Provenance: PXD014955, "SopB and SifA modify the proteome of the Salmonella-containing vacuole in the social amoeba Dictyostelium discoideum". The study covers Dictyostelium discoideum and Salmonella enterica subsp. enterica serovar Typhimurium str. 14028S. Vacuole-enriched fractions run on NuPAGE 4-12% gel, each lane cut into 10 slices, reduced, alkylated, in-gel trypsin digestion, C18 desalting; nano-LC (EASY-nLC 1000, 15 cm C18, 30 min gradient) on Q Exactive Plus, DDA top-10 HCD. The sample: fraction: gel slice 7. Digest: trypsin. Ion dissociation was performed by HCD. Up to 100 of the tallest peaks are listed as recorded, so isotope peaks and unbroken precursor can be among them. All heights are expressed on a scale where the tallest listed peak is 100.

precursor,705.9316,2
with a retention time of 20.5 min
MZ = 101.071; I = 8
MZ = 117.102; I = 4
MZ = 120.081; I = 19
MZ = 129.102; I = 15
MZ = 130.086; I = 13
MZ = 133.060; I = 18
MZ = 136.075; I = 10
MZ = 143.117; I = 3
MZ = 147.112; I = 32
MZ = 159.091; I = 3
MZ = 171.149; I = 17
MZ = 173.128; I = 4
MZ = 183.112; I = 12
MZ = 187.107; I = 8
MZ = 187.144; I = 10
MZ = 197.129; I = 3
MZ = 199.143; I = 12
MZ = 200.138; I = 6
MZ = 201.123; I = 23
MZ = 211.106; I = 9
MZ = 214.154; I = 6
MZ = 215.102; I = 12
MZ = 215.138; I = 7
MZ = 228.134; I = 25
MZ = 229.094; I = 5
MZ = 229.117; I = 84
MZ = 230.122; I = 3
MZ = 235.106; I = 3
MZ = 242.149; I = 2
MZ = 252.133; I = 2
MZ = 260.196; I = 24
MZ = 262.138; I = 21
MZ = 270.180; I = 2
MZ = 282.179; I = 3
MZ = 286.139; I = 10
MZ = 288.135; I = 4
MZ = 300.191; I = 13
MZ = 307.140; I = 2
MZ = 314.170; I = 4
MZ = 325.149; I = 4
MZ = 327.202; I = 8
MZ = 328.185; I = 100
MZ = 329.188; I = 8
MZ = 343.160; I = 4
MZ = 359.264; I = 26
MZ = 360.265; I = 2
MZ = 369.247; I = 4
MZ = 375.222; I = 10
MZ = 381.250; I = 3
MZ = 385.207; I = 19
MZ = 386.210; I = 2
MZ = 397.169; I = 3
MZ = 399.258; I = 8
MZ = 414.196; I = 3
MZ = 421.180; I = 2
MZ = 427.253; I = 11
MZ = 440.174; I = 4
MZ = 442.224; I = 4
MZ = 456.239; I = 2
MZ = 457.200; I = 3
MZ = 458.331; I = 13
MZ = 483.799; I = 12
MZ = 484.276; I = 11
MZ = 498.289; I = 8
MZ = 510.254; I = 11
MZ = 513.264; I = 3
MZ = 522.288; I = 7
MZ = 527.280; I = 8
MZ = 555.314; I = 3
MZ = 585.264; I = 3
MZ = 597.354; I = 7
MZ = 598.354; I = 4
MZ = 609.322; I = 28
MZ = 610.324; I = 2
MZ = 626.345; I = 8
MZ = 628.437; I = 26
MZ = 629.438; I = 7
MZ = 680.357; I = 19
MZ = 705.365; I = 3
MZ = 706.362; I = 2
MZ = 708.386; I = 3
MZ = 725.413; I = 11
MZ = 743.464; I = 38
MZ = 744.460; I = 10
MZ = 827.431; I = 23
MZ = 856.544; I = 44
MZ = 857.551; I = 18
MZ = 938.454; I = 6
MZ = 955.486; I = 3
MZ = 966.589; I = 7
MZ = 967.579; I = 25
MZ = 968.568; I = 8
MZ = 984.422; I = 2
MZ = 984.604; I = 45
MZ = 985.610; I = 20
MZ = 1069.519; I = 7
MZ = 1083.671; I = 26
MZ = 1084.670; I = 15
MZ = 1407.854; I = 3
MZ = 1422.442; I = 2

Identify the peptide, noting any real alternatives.
LDVVQIDGLVVLK
ID confidence: confident
Alternative assignments: nothing close

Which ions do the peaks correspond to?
{"147.112": "y1", "260.196": "y2", "359.264": "y3", "458.331": "y4", "628.437": "y6", "743.464": "y7", "856.544": "y8", "984.604": "y9", "1083.671": "y10", "229.117": "b2", "328.185": "b3", "427.253": "b4", "555.314": "b5", "129.102": "y1-H2O", "130.086": "y1-NH3", "966.589": "y9-H2O", "967.579": "y9-NH3", "483.799": "y9-H2O++", "211.106": "b2-H2O", "201.123": "a2", "300.191": "a3", "399.258": "a4", "171.149": "VV-CO internal", "187.107": "DV-CO internal", "199.143": "VV internal", "200.138": "VQ-CO internal", "214.154": "QI-CO internal", "215.102": "DV internal", "228.134": "VQ internal", "242.149": "QI internal", "270.180": "GLV internal", "286.139": "IDG internal", "314.170": "DVV internal", "327.202": "VVQ internal", "369.247": "GLVV internal", "385.207": "DGLV internal", "414.196": "QIDG internal", "101.071": "imm(Q)", "230.122": "b2 M+1", "329.188": "b3 M+1", "360.265": "y3 M+1", "386.210": "DGLV internal M+1", "629.438": "y6 M+1", "744.460": "y7 M+1", "857.551": "y8 M+1", "985.610": "y9 M+1", "1084.670": "y10 M+1"}